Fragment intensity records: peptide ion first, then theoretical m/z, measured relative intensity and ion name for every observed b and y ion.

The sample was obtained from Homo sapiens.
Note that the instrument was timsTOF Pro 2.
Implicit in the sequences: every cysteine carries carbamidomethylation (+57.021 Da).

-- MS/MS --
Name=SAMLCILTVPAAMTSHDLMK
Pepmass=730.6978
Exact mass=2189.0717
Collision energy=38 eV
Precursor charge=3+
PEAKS
290.117[17%] (b3)
391.237[26%] (y3)
403.201[100%] (b4)
517.244[28%] (y9^2+)
552.762[20%] (y10^2+)
563.232[16%] (b5)
601.289[89%] (y11^2+)
643.323[35%] (y5)
650.823[30%] (y12^2+)
676.316[8%] (b6)
730.355[43%] (y6)
757.889[27%] (y14^2+)
789.400[22%] (b7)
831.403[23%] (y7)
842.915[30%] (b16^2+)
989.516[13%] (b9)
1033.480[32%] (y9)
1086.569[17%] (b10)
1201.570[39%] (y11)
1300.639[5%] (y12)
1401.687[22%] (y13)

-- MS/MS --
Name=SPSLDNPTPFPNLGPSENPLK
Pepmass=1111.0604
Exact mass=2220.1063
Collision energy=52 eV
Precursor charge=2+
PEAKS
272.124[62%] (b3)
357.250[51%] (y3)
471.293[100%] (y4)
500.235[47%] (b5)
600.335[45%] (y5)
614.278[52%] (b6)
711.331[64%] (b7)
784.420[29%] (y7)
812.378[49%] (b8)
841.441[35%] (y8)
954.525[50%] (y9)
1056.500[18%] (b10)
1165.621[55%] (y11)
1380.679[39%] (b13)
1409.742[32%] (y13)
1607.843[18%] (y15)

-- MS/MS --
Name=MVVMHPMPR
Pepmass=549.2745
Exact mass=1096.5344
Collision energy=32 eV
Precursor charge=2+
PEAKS
272.172[25%] (y2)
330.185[19%] (b3)
403.212[21%] (y3)
461.225[6%] (b4)
500.265[100%] (y4)
598.284[9%] (b5)
637.324[47%] (y5)
695.337[6%] (b6)
768.364[48%] (y6)
826.377[9%] (b7)
867.433[65%] (y7)
966.501[6%] (y8)